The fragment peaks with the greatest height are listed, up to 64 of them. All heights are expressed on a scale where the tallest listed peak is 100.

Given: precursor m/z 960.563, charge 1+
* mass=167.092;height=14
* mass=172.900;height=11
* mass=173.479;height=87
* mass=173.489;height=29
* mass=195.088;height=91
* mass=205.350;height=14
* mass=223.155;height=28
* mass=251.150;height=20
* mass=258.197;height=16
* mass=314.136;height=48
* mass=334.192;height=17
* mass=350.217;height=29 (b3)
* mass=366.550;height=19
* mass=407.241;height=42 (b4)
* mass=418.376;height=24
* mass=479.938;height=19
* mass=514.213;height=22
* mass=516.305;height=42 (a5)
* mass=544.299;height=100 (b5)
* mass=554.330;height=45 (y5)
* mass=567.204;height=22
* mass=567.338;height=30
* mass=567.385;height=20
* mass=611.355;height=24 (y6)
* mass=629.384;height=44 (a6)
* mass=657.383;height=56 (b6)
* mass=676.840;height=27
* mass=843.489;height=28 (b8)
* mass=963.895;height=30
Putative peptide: VLHGHISVV
Conf.: firm
Also possible: none
Molecular formula: C44H73N13O11
Monoisotopic mass: 959.5553 Da
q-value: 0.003
Source protein: Ankyrin repeat and BTB/POZ domain-containing protein 2 (ABTB2, Q8N961)
Observed mass: 959.556 Da
Order taken from the database: V1-H3, S7-V8

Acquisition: The analysed material came from Homo sapiens. Sample details: run type: fraction series; strain: SK-N-MC expressing HLA-A*02:01; material: cells; health: Ewing sarcoma; treatment: untreated; extract: HLA class I peptides (bb7.2 immunoprecipitation); fraction: 7. Protease digestion: not performed. The data come from Orbitrap Fusion.